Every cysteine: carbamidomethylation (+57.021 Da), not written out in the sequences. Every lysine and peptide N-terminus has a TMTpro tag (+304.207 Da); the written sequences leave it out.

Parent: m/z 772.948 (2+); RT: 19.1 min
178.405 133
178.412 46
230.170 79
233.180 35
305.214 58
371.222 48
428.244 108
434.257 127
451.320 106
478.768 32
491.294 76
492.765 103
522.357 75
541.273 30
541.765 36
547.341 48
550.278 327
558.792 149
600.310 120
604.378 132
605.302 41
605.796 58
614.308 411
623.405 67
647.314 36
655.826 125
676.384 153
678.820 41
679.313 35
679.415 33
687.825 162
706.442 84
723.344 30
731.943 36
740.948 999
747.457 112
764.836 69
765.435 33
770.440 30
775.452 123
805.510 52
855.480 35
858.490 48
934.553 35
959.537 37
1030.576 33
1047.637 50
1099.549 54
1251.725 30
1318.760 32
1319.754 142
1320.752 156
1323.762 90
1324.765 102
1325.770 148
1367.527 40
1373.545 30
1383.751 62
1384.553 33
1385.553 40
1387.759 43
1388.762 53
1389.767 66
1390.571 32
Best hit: ELEVM(ox)TAK [high]
PTMs: oxidation on M5
Chemical formula: C55[13C]14H119N11[15N]4O21S
Monoisotopic mass: 1543.8777 Da
Matched intensity: 37%
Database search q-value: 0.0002
Protein: Nuclear mitotic apparatus protein 1 (NUMA1, Q14980)
Measured neutral mass: 1543.881 Da
Stretches of unproven order: none
Matched peaks: 451.32 y1, 522.36 y2, 623.41 y3, 770.44 y4, 434.26 b1, 547.34 b2, 676.38 b3, 775.45 b4, 706.44 y4-CH4SO, 805.51 y5-CH4SO, 934.55 y6-CH4SO, 1047.64 y7-CH4SO, 858.49 b5-CH4SO, 959.54 b6-CH4SO, 1030.58 b7-CH4SO, 747.46 a4, 740.95 p-CH4SO++, 305.21 tag ion

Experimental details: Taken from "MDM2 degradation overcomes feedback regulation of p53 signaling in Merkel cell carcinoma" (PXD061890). The sample under study is from Homo sapiens. The peptides result from digestion with trypsin. Fragmentation was carried out by HCD, with Orbitrap Fusion Lumos as the instrument.